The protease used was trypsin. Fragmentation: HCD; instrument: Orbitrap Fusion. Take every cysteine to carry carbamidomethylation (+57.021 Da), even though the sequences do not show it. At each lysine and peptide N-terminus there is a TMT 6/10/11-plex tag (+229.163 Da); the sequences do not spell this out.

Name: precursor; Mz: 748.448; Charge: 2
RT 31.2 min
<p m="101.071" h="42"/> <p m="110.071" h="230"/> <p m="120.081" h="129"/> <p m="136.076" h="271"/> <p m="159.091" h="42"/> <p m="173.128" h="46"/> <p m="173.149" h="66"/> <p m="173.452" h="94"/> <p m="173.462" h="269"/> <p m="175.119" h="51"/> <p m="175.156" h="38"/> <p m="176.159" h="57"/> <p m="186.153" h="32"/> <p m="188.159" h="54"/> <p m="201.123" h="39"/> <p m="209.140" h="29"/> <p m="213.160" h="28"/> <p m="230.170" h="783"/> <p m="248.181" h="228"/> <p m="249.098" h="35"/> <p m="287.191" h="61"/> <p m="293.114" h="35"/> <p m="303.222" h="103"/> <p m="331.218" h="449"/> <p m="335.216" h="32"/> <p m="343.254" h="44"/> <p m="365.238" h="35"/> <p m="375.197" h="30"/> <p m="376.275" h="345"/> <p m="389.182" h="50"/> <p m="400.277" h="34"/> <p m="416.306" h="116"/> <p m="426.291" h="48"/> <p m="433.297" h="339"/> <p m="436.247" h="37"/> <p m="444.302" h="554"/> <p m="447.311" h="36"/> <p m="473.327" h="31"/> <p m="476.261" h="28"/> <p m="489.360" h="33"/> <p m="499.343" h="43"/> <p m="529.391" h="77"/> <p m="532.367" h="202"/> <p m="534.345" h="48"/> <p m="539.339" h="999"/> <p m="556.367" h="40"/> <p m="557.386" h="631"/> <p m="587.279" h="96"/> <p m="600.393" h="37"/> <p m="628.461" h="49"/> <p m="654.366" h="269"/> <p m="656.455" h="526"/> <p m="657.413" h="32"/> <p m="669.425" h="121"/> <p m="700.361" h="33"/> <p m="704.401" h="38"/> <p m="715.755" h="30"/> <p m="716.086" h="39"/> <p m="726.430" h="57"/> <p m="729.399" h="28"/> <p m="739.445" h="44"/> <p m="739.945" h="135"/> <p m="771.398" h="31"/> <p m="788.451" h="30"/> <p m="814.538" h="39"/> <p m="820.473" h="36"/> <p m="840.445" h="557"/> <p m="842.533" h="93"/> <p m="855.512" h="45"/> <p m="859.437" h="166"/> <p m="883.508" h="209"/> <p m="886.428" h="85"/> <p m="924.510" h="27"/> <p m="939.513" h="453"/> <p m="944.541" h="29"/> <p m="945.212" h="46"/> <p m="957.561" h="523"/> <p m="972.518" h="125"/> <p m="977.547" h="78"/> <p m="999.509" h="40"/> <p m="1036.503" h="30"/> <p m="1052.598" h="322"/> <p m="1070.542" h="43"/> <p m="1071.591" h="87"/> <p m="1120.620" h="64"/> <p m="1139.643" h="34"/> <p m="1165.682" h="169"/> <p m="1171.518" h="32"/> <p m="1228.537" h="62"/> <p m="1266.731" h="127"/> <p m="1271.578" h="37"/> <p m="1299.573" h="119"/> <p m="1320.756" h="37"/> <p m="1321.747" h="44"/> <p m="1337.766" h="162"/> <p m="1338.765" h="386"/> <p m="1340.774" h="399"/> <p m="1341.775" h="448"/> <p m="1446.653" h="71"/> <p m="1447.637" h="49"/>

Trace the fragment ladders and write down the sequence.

The precursor appears at m/z 748.448 with charge 2+; its neutral mass is 1494.881 Da.

Beginning at water plus a proton (19.018), read the y ions from the C-terminus:
y1 376.275: +357.257 = K(+229.16)
y2 539.339: +163.064 = Y
y3 654.366: +115.027 = D
y4 840.445: +186.079 = W
y5 939.513: +99.068 = V
y6 1052.598: +113.085 = L/I
y7 1165.682: +113.084 = L/I
Gap from the last y ion to MH+: 330.21 = T with the terminal +229.16

The b series goes from the N-terminus, and its starting value is a proton (1.007):
b1 331.218: +330.211 = T with the terminal +229.16
b2 444.302: +113.084 = L/I
b3 557.386: +113.084 = L/I
b4 656.455: +99.069 = V
b5 842.533: +186.078 = W
b6 957.561: +115.028 = D
b7 1120.620: +163.059 = Y
Subtracting water and the last b ion from MH+: 357.26 = K(+229.16)

The matched peptide is TIIVWDYK, calculated mass 1494.885 Da. The masses do not tell L from I, so that choice is not read from the ladders.

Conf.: 99%
Ions assigned:
539.339  y2
230.170  cleaved tag
557.386  b3
840.445  y4
444.302  b2
656.455  b4
957.561  b6
939.513  y5
331.218  b1
376.275  y1
1052.598  y6
136.076  Y immonium
654.366  y3
1165.682  y7
416.306  a2
303.222  a1
842.533  b5
529.391  a3
1120.620  b7
628.461  a4
426.291  b2-H2O
739.445  precursor-H2O 2+
159.091  W immonium
814.538  a5
213.160  internal IV